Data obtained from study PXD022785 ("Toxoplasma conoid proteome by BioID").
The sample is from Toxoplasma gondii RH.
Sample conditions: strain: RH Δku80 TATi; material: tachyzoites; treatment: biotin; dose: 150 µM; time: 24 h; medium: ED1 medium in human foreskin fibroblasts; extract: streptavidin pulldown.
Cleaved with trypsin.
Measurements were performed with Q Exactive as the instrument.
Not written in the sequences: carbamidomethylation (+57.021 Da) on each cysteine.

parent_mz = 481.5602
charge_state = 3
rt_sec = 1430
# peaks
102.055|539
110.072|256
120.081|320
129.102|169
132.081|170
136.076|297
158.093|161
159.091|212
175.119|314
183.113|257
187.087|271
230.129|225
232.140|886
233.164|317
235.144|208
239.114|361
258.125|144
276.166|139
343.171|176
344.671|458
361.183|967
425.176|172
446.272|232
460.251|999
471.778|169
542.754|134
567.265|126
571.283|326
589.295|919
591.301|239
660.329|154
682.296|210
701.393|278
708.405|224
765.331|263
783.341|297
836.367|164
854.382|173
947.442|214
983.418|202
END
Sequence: AWTHADTAEVEGR
Certainty: almost certain, 99%
Could also be: n/a
Molecular formula: C61H91N19O22
Calculated mass: 1441.6586 Da
Share of listed intensity explained: 70%
Cleavages seen: 11 of 12
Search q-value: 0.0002
Stretches of unproven order: A1-W2
Identified fragments:
imm. E: 102.055
imm. H: 110.072
y1-NH3: 158.093
imm. W: 159.091
y1: 175.119
a2: 230.129
y2: 232.140
internal TH: 239.114
b2: 258.125
y3-H2O: 343.171
y3: 361.183
internal THAD: 425.176
y4: 460.251
y10(2+): 542.754
b5: 567.265
y5-H2O: 571.283
y5: 589.295
y6: 660.329
b6: 682.296
b7-H2O: 765.331
b7: 783.341
b8-H2O: 836.367
b8: 854.382
y9: 947.442
b9: 983.418